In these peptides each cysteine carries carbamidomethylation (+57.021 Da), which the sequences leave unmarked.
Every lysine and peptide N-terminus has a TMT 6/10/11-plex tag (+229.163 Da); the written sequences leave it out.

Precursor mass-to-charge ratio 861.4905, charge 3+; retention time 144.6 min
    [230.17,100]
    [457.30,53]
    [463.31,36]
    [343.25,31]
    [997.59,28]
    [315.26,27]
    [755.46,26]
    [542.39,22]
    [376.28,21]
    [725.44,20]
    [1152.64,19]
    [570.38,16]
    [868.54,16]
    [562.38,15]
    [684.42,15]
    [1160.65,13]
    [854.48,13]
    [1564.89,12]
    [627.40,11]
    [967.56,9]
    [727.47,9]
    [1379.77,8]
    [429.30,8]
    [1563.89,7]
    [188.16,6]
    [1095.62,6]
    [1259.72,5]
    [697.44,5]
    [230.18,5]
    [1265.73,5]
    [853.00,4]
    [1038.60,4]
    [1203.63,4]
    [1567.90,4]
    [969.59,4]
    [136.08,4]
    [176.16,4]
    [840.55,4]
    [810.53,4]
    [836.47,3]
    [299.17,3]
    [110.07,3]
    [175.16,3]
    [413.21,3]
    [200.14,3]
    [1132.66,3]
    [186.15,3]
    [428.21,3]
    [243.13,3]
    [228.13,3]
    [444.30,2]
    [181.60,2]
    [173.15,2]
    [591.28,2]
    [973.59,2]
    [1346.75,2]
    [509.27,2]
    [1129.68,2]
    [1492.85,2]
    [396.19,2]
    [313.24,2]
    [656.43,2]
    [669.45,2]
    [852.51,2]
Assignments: 1203.63: y10; 343.25: b1; 444.30: b2; 697.44: b5; 810.53: b6; 973.59: b7; 1129.68: b9; 315.26: a1; 669.45: a5; 110.07: imm. H; 136.08: imm. Y; 230.17: cleaved tag
Best hit: LTPGVIYVGHLPPSLYETQIR, probability 90%
Modifications: only the fixed ones | Elemental formula: C118[13C]4H193N28[15N]O32 | Theoretical neutral mass: 2581.4471 Da | Precursor error: +1.0 ppm | Share of listed intensity explained: 28% | Bond coverage: 7 of 20 | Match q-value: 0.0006 | Precursor neutral mass: 2581.450 Da | Residues the ladder does not order: P3-V5, V8-G9, H10-L11, P12-R21
Likely interfering peptide: INIGGALEYVSK (2+, m/z 861.51): 376.28: y1; 457.30: b2; 463.31: y2; 562.38: y3; 570.38: b3; 627.40: b4; 684.42: b5; 725.44: y4; 755.46: b6; 854.48: y5; 868.54: b7; 967.56: y6; 997.59: b8; 1038.60: y7; 1095.62: y8; 1152.64: y9; 1160.65: b9; 1259.72: b10; 1265.73: y10; 1346.75: b11; 1379.77: y11

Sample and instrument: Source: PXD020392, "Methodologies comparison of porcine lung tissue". Sample organism: Sus scrofa domesticus. The proteins were cleaved with trypsin. Mass spectrometer Orbitrap Fusion Lumos, fragmentation HCD.